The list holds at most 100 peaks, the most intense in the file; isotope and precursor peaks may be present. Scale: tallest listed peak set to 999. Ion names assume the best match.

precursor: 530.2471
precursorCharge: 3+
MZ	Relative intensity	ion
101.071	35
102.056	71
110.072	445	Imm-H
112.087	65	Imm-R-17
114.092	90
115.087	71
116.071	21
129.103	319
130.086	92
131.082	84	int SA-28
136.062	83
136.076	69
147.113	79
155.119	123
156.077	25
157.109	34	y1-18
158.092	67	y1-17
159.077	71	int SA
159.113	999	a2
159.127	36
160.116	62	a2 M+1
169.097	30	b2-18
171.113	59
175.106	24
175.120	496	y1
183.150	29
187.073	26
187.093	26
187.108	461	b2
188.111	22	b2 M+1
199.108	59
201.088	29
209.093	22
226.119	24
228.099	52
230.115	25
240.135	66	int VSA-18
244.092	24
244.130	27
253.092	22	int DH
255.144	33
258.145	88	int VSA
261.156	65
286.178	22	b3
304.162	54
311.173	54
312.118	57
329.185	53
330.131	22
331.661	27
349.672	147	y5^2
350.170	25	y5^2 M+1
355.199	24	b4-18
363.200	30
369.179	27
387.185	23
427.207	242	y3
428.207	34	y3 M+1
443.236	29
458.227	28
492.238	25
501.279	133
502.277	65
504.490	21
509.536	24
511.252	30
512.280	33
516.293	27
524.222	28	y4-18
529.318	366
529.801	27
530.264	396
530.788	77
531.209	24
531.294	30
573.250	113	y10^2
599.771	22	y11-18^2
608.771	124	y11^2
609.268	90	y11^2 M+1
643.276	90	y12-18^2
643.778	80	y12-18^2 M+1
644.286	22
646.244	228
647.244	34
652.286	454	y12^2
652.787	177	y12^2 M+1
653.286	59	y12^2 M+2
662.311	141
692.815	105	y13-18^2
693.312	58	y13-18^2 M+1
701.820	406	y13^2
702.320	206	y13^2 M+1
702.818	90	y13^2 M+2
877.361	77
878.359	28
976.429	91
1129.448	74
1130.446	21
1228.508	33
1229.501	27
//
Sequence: SVVSASSASDRDHDR
Match probability: 99%
Modified residues: none; Monoisotopic mass: 1587.7237 Da; Precursor error: -2.7 ppm; Cleavages seen: 7 of 14; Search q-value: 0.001; Protein match: DUF8035 domain-containing protein (NCU00627, Q7SI25); Residues: 394-408

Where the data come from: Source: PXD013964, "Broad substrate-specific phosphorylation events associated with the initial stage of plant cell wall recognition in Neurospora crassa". Organism of origin: Neurospora crassa. Conditions of this sample: strain: FGSC 2489; genotype: wild type; medium: Vogel's salts, pre-grown on 2% sucrose; treatment: D-xylose; dose: 2 mM; time: 2 minute. The proteins underwent trypsin digestion. Instrument of acquisition: Q Exactive.